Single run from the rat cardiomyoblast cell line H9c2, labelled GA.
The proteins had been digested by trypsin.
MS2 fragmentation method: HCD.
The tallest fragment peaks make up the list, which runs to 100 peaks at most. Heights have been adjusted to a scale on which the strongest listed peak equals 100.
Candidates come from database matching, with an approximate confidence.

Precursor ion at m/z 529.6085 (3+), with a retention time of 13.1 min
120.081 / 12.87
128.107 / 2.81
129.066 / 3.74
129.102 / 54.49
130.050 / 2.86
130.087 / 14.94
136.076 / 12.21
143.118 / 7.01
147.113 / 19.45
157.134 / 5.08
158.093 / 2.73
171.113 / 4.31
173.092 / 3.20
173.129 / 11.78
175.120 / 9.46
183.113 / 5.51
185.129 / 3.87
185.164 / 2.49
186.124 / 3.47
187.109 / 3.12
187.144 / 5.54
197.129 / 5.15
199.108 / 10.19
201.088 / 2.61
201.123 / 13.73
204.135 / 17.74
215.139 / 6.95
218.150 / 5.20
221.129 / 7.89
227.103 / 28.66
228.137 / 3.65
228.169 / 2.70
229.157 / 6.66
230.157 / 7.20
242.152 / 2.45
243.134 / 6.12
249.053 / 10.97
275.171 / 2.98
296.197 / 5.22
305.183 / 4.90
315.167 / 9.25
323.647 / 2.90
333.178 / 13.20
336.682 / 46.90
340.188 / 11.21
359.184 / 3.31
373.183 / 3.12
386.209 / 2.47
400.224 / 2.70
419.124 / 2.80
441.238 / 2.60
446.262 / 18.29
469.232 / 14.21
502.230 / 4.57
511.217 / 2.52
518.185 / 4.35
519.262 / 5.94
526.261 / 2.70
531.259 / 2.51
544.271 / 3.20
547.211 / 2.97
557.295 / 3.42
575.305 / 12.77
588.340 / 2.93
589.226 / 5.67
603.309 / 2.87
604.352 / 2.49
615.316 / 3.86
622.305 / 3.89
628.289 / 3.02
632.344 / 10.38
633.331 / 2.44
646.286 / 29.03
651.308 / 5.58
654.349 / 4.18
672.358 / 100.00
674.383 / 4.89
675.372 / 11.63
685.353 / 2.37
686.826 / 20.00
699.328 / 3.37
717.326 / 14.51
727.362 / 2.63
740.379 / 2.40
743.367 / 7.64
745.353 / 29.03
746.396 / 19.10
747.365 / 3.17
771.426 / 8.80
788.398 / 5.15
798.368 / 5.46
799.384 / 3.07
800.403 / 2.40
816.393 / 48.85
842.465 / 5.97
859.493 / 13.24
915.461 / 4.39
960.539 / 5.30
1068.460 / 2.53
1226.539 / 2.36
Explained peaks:
  147.113 y1
  204.135 y2
  333.178 y3
  446.262 y4
  575.305 y5
  672.358 y6
  336.682 y6(2+)
  771.426 y7
  842.465 y8
  228.169 b2
  400.224 b4
  531.259 b5
  646.286 b6
  323.647 b6(2+)
  745.353 b7
  373.183 b7(2+)
  816.393 b8
  915.461 b9
  129.102 y1-H2O
  130.087 y1-NH3
  186.124 y2-H2O
  187.109 y2-NH3
  315.167 y3-H2O
  557.295 y5-H2O
  654.349 y6-H2O
  788.398 a8
  143.118 internal VA-CO
  171.113 internal VA
  197.129 internal VP
  199.108 internal PE-CO
  215.139 internal EI-CO
  227.103 internal PE
  243.134 internal EI
  340.188 internal PEI
  419.124 internal GDMD
  469.232 internal PEIE
Best hit: VKGDMDVAVPEIEGK
Confidence: 0.99
Competing matches: none
Mods: none
Monoisotopic mass: 1585.8022 Da
Explained intensity: 61%
Bonds covered: 12 of 14
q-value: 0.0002
Order not fixed by the main ion series: V1-K2, G3-D4